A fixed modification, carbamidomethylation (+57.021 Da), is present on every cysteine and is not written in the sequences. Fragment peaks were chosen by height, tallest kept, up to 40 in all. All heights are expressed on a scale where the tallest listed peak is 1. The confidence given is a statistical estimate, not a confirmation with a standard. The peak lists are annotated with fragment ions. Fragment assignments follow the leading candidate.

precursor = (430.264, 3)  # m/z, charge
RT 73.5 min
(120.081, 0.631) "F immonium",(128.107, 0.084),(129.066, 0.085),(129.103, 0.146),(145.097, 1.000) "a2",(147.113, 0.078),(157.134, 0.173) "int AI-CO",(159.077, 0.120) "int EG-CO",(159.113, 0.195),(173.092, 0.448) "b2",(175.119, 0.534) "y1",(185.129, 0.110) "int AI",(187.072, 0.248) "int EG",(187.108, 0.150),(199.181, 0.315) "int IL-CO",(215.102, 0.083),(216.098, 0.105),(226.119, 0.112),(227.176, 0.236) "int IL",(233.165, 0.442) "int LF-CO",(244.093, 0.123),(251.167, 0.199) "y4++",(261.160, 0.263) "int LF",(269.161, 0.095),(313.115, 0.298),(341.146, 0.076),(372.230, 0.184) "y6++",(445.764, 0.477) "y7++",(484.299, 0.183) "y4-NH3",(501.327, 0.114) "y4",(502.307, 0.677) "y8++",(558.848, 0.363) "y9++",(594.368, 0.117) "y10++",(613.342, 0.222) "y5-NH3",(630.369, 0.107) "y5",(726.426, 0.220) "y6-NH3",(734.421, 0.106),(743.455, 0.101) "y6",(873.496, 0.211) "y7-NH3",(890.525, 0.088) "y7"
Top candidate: TAILFLEGLRR
Chance of being right: 99%
Modified residues: none
Intensity explained: 82%
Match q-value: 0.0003
Protein: Uncharacterized protein (TDE_1300, Q73N56)
Species: Treponema denticola
Precursor neutral mass: 1287.770 Da
Order taken from the database: G8-R10

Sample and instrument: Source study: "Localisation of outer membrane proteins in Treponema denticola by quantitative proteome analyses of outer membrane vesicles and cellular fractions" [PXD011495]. Sample origin: Treponema denticola ATCC 35405. The sample: strain: ATCC 35405. Protein digestion was performed with trypsin. MS/MS on Q Exactive, fragmentation by HCD.